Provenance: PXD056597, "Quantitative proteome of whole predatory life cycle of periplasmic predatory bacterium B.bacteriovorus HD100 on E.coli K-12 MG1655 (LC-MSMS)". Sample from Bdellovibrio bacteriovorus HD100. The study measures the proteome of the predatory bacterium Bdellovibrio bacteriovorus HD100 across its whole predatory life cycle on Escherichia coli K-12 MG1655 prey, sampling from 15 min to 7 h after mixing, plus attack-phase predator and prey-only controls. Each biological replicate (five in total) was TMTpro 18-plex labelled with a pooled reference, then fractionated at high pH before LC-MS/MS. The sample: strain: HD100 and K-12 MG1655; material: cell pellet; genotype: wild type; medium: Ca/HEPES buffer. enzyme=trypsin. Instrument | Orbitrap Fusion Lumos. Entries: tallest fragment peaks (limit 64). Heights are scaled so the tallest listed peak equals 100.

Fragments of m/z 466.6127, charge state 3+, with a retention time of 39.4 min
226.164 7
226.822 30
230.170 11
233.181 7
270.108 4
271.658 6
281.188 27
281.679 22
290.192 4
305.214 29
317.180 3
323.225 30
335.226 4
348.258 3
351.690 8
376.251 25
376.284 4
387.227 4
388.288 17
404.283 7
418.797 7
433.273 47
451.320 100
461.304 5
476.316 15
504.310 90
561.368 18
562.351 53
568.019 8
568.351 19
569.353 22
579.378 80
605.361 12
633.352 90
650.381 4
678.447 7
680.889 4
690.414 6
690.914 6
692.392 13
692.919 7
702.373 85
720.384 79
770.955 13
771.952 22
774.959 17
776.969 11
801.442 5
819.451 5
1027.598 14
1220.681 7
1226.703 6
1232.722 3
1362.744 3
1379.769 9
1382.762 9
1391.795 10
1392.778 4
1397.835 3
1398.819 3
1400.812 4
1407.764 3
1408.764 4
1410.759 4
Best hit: [+304.2071]-AGAESVQK[+304.2071]
Certainty: 99%
PTMs: a TMTpro tag on the N-terminus and a TMTpro tag on K8; Formula: C48[13C]14H106N12[15N]4O19; Monoisotopic mass: 1396.8171 Da; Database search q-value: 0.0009; Neutral mass: 1396.816 Da
Interpreted peaks:
226.164 7 y1++
226.822 30 ?
230.170 11 ?
233.181 7 ?
270.108 4 ?
271.658 6 ?
281.188 27 ?
281.679 22 y2-NH3++
290.192 4 y2++
305.214 29 cleaved tag
317.180 3 ?
323.225 30 ?
335.226 4 ?
348.258 3 a1+
351.690 8 ?
376.251 25 b1+
376.284 4 ?
387.227 4 ?
388.288 17 ?
404.283 7 ?
418.797 7 ?
433.273 47 b2+
451.320 100 y1+
461.304 5 ?
476.316 15 a3+
504.310 90 b3+
561.368 18 y2-H2O+
562.351 53 y2-NH3+
568.019 8 ?
568.351 19 ?
569.353 22 ?
579.378 80 y2+
605.361 12 a4+
633.352 90 b4+
650.381 4 ?
678.447 7 y3+
680.889 4 ?
690.414 6 ?
690.914 6 ?
692.392 13 a5+
692.919 7 ?
702.373 85 b5-H2O+
720.384 79 b5+
770.955 13 ?
771.952 22 ?
774.959 17 ?
776.969 11 ?
801.442 5 b6-H2O+
819.451 5 b6+
1027.598 14 ?
1220.681 7 ?
1226.703 6 ?
1232.722 3 ?
1362.744 3 ?
1379.769 9 ?
1382.762 9 ?
1391.795 10 ?
1392.778 4 ?
1397.835 3 ?
1398.819 3 ?
1400.812 4 ?
1407.764 3 ?
1408.764 4 ?
1410.759 4 ?